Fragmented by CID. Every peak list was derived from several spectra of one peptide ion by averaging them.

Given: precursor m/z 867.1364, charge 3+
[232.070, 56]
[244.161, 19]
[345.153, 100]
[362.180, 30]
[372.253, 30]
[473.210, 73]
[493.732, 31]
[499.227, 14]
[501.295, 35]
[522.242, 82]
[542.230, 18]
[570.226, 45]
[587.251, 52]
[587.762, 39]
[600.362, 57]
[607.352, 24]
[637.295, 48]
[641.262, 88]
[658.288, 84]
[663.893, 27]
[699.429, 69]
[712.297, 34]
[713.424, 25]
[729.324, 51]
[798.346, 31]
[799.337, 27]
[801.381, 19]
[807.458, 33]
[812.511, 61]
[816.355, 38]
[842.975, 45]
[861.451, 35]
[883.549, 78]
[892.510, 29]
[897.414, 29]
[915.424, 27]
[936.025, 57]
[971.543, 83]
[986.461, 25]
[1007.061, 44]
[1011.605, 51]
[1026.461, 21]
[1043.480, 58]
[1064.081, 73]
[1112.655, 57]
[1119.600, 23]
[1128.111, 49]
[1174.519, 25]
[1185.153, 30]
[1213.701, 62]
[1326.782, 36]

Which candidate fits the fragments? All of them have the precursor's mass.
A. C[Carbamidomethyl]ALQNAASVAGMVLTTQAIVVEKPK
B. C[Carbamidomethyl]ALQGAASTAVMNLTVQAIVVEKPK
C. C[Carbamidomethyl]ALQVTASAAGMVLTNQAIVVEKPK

It's A: C[Carbamidomethyl]ALQNAASVAGMVLTTQAIVVEKPK. Ion matches (b and y): 33 for A, 13 for B and 13 for C.

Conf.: very high, 99%
Assigned peaks: b3 (345.15), b6-NH3 (641.26), b6 (658.29), y19++ (971.54), y8 (883.55), b4 (473.21), y21++ (1064.08), y6 (699.43), y11 (1213.70), y7 (812.51), b11 (1043.48), y5 (600.36), y18++ (936.03), y10 (1112.66), b2 (232.07), b5 (587.25), b7 (729.32), y9 (1011.61), y22++ (1128.11), b5-NH3 (570.23), y16++ (842.98), y20++ (1007.06), b8 (816.36), y12 (1326.78), y4 (501.30), p-NH3+++ (861.45), b7-NH3 (712.30), y15++ (807.46), b8-H2O (798.35), y3 (372.25), y17++ (892.51), b9-H2O (897.41), b9 (915.42), y12++ (663.89), b8-NH3 (799.34), b12 (1174.52), b10 (986.46), y13++ (713.42), y11++ (607.35), y22-NH3++ (1119.60), b11-NH3 (1026.46), y2 (244.16)